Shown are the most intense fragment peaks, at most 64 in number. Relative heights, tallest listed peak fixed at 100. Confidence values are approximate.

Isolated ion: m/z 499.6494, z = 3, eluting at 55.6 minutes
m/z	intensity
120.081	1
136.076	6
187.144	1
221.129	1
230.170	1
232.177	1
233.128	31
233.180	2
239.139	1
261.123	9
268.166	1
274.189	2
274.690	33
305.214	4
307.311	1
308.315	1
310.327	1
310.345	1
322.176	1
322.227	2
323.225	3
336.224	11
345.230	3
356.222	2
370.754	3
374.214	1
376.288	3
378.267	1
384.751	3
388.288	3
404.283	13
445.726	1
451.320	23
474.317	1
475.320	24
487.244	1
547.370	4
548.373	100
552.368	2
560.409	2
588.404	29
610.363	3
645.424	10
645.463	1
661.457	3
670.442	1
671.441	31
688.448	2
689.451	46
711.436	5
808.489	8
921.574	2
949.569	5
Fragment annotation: 451.320 [y1 +K[TMTpro]] | 548.373 [y2 +P] | 274.690 [y2++] | 711.436 [y3 +Y] | 356.222 [y3++] | 808.489 [y4 +P] | 404.283 [b1 +[TMTpro]-V] | 475.320 [b2 +A] | 588.404 [b3 +L] | 689.451 [b4 +T] | 949.569 [b6 +PY] | 671.441 [b4-H2O] | 376.288 [a1] | 560.409 [a3] | 661.457 [a4] | 921.574 [a6] | 233.128 [internal-PY-CO] | 261.123 [internal-PY] | 136.076 [Imm-Y] | 305.214 [cleaved tag]
Call: [TMTpro]-VALTPYPK[TMTpro]
Probability correct: 99%
PTMs: a TMTpro tag on the N-terminus and a TMTpro tag on K8; Molecular formula: C59[13C]14H119N11[15N]4O17; Mass error: +0.3 ppm; Bonds covered: 7 of 7; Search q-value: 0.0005; From protein: Spatacsin (Spg11, Q3UHA3); Taxon: Mus musculus; Residues whose order the peaks leave open: none

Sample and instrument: The sample originates from Mus musculus. Conditions of this sample: extract: streptavidin-enriched biotinylated proteins; fraction: fraction 9. Enzyme used for proteolysis: trypsin. Fragmentation mode: HCD.